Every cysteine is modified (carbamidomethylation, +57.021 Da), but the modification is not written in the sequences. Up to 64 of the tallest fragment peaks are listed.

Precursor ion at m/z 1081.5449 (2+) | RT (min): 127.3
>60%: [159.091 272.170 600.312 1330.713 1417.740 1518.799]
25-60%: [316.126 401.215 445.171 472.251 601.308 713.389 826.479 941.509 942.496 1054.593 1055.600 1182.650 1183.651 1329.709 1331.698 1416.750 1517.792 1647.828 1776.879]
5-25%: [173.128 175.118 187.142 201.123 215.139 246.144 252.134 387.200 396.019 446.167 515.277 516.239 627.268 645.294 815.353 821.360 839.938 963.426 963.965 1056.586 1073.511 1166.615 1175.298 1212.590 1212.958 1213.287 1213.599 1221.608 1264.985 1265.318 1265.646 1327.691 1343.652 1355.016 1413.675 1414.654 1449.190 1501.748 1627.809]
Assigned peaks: imm(W) at 159.091; a2 at 173.128; y1 at 175.118; b2 at 201.123; y2 at 272.170; b3 at 387.200; y3 at 401.215; int WEE at 445.171; y4 at 472.251; b4 at 516.239; y5 at 600.312; b5-H2O at 627.268; b5 at 645.294; y6 at 713.389; b7-H2O at 815.353; y7 at 826.479; y8 at 941.509; y9 at 1054.593; y9 isotope at 1055.600; y10 at 1182.650; y10 isotope at 1183.651; y11 at 1329.709; y12 at 1416.750; y13 at 1517.792
Top hit: SLWEETSFQLDLLQAEPR
Reliability: 90%
PTMs: none | Molecular formula: C97H148N24O32 | Theoretical neutral mass: 2161.0691 Da | Precursor mass error: +2.8 ppm | Matched intensity: 51% | Backbone bonds with an ion: 16 of 17 | Precursor neutral mass: 2161.075 Da | Order not fixed by the main ion series: S1-L2

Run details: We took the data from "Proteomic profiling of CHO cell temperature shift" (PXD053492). Sample species: Cricetulus griseus. Recorded for this sample: strain: CHO-K1 (monoclonal antibody producing); material: cells; medium: SFM-II; treatment: 37 °C (no shift). Enzyme: trypsin. The instrument was Orbitrap Eclipse, and the fragmentation method was HCD.